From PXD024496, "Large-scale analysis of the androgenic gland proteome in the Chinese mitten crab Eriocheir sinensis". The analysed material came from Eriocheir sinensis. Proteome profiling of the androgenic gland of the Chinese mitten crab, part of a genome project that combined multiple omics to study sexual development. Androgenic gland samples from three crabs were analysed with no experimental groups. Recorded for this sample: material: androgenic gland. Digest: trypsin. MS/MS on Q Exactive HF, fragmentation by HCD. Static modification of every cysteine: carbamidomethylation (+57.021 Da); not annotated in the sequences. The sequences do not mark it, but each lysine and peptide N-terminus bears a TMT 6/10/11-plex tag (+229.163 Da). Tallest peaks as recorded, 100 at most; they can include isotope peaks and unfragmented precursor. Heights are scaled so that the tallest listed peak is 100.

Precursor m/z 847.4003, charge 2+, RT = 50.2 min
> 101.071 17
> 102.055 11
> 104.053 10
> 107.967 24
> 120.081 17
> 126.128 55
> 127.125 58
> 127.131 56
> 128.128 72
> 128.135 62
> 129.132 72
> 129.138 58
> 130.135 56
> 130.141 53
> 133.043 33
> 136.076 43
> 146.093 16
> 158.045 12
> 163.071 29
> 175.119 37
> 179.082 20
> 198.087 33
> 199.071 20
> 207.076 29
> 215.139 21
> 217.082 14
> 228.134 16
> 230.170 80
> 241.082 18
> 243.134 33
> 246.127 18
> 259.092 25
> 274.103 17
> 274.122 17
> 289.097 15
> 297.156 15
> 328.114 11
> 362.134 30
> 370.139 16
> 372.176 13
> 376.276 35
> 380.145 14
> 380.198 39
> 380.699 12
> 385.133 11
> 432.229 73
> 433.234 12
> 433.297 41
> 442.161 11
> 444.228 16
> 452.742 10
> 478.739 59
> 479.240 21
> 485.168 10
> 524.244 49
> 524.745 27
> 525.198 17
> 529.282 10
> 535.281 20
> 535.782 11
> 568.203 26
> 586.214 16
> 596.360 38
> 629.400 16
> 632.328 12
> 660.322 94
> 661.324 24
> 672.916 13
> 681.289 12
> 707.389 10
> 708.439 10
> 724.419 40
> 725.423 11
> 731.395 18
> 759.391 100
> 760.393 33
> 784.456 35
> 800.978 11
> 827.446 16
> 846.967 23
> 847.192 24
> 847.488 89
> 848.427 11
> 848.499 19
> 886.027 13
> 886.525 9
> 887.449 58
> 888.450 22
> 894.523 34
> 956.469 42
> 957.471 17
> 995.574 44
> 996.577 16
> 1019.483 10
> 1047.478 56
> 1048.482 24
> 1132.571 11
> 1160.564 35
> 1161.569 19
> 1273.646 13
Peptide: SDPMVQCIIEESG
Confidence: near certain
Modified residues: only the fixed ones
Molecular formula: C67[13C]4H117N16[15N]O26S2
Precursor mass error: -2.4 ppm
Explained intensity: 48%
Cleavages seen: 9 of 12
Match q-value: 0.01
From protein: Elongation factor 2 (EF2, I0CF14)
Observed mass: 1692.786 Da
Stretches of unproven order: S1-D2, S12-G13
Ions assigned:
* 101.071 = immonium Q
* 102.055 = immonium E
* 104.053 = immonium M
* 126.128 = tag reporter
* 127.125 = tag reporter
* 127.131 = tag reporter
* 128.128 = tag reporter
* 128.135 = tag reporter
* 129.132 = tag reporter
* 129.138 = tag reporter
* 130.135 = tag reporter
* 130.141 = tag reporter
* 133.043 = immonium C(cam)
* 163.071 = y2
* 230.170 = whole tag
* 274.103 = y3-H2O
* 372.176 = internal IEE
* 432.229 = b2
* 433.234 = b2 isotope
* 529.282 = b3
* 632.328 = a4
* 660.322 = b4
* 661.324 = b4 isotope
* 731.395 = a5
* 759.391 = b5
* 760.393 = b5 isotope
* 887.449 = b6
* 888.450 = b6 isotope
* 1019.483 = a7
* 1047.478 = b7
* 1048.482 = b7 isotope
* 1132.571 = a8
* 1160.564 = b8
* 1161.569 = b8 isotope
* 1273.646 = b9